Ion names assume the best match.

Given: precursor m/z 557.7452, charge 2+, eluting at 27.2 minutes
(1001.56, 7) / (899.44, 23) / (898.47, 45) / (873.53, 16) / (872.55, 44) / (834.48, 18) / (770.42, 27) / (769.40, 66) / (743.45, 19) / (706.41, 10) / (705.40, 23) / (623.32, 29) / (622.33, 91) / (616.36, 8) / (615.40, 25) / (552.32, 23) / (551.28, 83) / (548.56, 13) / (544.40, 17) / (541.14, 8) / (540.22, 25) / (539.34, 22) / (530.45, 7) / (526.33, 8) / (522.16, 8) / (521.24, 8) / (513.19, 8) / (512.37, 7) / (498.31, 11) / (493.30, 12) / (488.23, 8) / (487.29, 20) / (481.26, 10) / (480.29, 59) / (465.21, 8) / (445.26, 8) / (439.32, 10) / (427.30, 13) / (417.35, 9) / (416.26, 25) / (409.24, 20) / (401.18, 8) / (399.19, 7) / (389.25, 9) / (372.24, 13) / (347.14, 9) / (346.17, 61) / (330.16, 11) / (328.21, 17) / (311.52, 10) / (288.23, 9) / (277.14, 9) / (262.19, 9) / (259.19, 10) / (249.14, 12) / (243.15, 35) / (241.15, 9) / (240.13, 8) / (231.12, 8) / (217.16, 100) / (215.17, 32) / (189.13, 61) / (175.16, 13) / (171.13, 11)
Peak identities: y1 +R (175.16) | y2 +S (262.19) | y3 +M(+15.99) (409.24) | y4 +A (480.29) | y5 +A (551.28) | y6 +A (622.33) | y7 +F (769.40) | y8 +E (898.47) | b2 +SE (217.16) | b3 +E (346.17) | b4 +F (493.30) | b3-H2O (328.21) | a2 (189.13) | a4 (465.21) | y4 M+1 (481.26) | y5 M+1 (552.32) | y6 M+1 (623.32) | y7 M+1 (770.42) | y8 M+1 (899.44)
Candidates:
  SEEFAAAM(+15.99)SR (confidence 99%)
Modified residues: oxidation on M8
Formula: C45H71N13O18S
Precursor error: -0.2 ppm
Share of listed intensity explained: 55%
Bond coverage: 8 of 9
Measured neutral mass: 1113.476 Da
Termini: one end was not made by the enzyme
Residues whose order the peaks leave open: S1-E2

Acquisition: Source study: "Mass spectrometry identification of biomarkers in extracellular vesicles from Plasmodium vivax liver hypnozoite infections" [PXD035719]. Conditions of this sample: material: plasma extracellular vesicles. The peptides result from digestion with trypsin. The measurements used Orbitrap Fusion Lumos as the mass spectrometer and HCD for fragmentation. Expect fragment mass errors of up to 0.5 m/z.